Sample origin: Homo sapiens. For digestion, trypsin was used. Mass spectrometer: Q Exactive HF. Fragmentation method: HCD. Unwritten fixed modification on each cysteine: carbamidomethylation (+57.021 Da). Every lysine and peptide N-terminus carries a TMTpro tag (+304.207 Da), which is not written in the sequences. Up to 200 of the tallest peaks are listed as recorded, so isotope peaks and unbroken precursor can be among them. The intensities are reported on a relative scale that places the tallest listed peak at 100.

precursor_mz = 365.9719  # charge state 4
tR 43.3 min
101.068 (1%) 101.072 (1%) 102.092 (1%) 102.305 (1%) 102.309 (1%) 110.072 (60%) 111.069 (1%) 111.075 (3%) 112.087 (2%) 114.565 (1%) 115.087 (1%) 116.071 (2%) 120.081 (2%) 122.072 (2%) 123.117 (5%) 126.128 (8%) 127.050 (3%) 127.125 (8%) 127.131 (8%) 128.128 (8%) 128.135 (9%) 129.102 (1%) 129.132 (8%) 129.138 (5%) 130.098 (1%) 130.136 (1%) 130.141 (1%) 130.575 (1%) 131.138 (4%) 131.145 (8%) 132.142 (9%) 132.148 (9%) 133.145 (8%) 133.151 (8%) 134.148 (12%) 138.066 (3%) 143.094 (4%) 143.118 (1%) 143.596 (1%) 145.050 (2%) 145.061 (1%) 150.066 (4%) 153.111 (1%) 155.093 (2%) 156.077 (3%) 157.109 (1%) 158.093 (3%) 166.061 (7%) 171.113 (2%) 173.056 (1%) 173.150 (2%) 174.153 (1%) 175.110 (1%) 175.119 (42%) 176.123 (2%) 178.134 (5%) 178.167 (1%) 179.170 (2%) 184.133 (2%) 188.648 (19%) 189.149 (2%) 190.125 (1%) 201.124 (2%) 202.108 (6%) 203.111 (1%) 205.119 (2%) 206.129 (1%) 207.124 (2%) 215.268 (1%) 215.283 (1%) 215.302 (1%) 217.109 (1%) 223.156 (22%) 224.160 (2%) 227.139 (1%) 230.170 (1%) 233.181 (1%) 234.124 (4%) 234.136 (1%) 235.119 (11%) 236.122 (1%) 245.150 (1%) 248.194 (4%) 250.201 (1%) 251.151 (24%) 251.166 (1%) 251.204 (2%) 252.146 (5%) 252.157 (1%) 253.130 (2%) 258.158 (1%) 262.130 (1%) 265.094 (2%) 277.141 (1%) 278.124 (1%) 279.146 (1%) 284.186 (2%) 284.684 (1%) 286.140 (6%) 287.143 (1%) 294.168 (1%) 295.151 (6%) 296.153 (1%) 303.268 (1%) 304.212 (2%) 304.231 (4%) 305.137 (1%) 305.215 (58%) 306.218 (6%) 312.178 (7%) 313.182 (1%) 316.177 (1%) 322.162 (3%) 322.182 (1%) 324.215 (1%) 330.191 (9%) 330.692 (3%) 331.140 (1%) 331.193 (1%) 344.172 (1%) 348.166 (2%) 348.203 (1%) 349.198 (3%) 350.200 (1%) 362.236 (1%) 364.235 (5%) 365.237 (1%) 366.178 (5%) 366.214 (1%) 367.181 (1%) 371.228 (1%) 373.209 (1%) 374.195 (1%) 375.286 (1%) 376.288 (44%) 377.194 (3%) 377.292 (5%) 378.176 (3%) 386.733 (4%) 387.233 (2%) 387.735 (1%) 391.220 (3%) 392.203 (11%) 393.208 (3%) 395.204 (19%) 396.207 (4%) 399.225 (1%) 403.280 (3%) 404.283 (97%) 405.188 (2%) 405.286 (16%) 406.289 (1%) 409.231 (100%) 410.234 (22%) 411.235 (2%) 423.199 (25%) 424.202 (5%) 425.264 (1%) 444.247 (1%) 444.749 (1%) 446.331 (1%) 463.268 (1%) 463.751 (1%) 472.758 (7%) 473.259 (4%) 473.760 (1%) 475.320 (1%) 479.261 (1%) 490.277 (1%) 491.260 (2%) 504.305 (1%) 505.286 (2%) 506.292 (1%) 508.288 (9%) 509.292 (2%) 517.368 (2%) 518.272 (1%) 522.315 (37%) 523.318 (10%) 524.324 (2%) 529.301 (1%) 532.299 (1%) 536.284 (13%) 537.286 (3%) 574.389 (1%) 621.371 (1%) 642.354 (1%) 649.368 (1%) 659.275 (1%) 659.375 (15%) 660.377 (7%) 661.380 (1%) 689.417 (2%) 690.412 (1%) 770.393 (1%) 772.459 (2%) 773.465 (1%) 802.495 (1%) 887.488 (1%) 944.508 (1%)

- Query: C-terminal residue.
  It is arginine (R).

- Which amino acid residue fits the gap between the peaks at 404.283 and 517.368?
  The difference is 113.085, which corresponds to leucine or isoleucine (L/I), residue mass 113.084.

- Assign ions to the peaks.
  175.12: y1, 312.18: y2, 409.23: y3, 205.12: y3++, 522.32: y4, 659.38: y5, 330.19: y5++, 772.46: y6, 386.73: y6++, 258.16: y6+++, 887.49: y7, 444.25: y7++, 944.51: y8, 472.76: y8++, 529.30: y9++, 404.28: b1, 517.37: b2, 574.39: b3, 689.42: b4, 802.50: b5, 157.11: y1-H2O, 158.09: y1-NH3, 294.17: y2-H2O, 295.15: y2-NH3, 391.22: y3-H2O, 392.20: y3-NH3, 504.31: y4-H2O, 505.29: y4-NH3, 642.35: y5-NH3, 463.75: y8-H2O++, 376.29: a1, 143.12: internal LG-CO, 145.06: internal GD-CO, 171.11: internal LG, 173.06: internal GD, 207.12: internal PH-CO, 223.16: internal LH-CO, 235.12: internal PH, 251.15: internal LH, 286.14: internal LGD, 348.20: internal HIP, 364.24: internal LHI, 366.18: internal DLH, 399.23: internal LGDL, 423.20: internal GDLH, 479.26: internal DLHI, 110.07: immonium H, 112.09: immonium R-NH3, 305.22: cleaved tag, 126.13: tag reporter, 127.13: tag reporter, 127.13: tag reporter, 128.13: tag reporter, 128.14: tag reporter, 129.13: tag reporter, 129.14: tag reporter, 130.14: tag reporter, 130.14: tag reporter, 131.14: tag reporter, 131.15: tag reporter, 132.14: tag reporter, 132.15: tag reporter, 133.15: tag reporter, 133.15: tag reporter, 134.15: tag reporter, 111.08: immonium H 13C, 176.12: y1 13C, 224.16: internal LH-CO 13C, 236.12: internal PH 13C, 287.14: internal LGD 13C, 296.15: y2-NH3 13C, 306.22: cleaved tag 13C, 313.18: y2 13C, 330.69: y5++ 13C, 331.19: y5++ 13C2, 365.24: internal LHI 13C, 367.18: internal DLH 13C, 377.29: a1 13C, 387.23: y6++ 13C, 387.74: y6++ 13C2, 393.21: y3-NH3 13C, 405.29: b1 13C, 406.29: b1 13C2, 410.23: y3 13C, 411.24: y3 13C2, 424.20: internal GDLH 13C, 444.75: y7++ 13C, 473.26: y8++ 13C, 473.76: y8++ 13C2, 506.29: y4-NH3 13C, 523.32: y4 13C, 524.32: y4 13C2, 660.38: y5 13C, 661.38: y5 13C2, 773.47: y6 13C

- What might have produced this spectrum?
  VLGDLHIPHR
Certainty: very high, 99%

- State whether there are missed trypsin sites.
  Count: 0.

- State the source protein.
  Vacuolar protein sorting-associated protein 29 (VPS29, Q9UBQ0), residues 5 to 14.